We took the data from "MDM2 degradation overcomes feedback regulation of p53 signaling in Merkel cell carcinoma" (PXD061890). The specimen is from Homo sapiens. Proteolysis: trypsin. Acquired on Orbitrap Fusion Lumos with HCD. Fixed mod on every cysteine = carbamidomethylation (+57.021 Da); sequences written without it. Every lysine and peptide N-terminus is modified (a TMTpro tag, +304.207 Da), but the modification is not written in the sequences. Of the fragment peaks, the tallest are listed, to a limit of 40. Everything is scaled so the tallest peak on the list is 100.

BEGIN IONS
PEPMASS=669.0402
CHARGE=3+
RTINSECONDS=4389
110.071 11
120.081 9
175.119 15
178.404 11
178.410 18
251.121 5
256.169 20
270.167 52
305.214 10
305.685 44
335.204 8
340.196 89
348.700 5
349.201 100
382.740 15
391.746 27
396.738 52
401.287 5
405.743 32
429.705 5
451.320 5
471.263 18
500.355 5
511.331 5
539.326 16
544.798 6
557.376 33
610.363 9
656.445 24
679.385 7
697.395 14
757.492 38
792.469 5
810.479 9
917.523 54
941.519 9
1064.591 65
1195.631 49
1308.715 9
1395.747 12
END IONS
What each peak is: 175.119 y1+, 401.287 y3+, 500.355 y4+, 557.376 y5+, 656.445 y6+, 757.492 y7+, 917.523 y8+, 1064.591 y9+, 1195.631 y10+, 1308.715 y11+, 1395.747 y12+, 539.326 b2+, 270.167 b2++, 610.363 b3+, 305.685 b3++, 697.395 b4+, 349.201 b4++, 810.479 b5+, 405.743 b5++, 941.519 b6+, 471.263 b6++, 544.798 b7++, 679.385 b4-H2O+, 340.196 b4-H2O++, 792.469 b5-H2O+, 396.738 b5-H2O++, 511.331 a2+, 110.071 imm H, 120.081 imm F, 305.214 tag ion
Suggested sequence: PHASIMFCTVGVLLR
Assignment confidence: 0.99
Modified residues: only the fixed ones
Chemical formula: C84[13C]7H150N22[15N]2O22S2
Error: +0.7 ppm
Intensity explained: 87%
Cleavages seen: 12 of 14
Source protein: ATP-dependent RNA helicase A (DHX9, Q08211)
Protein positions: 482-496
Residues whose order the peaks leave open: P1-H2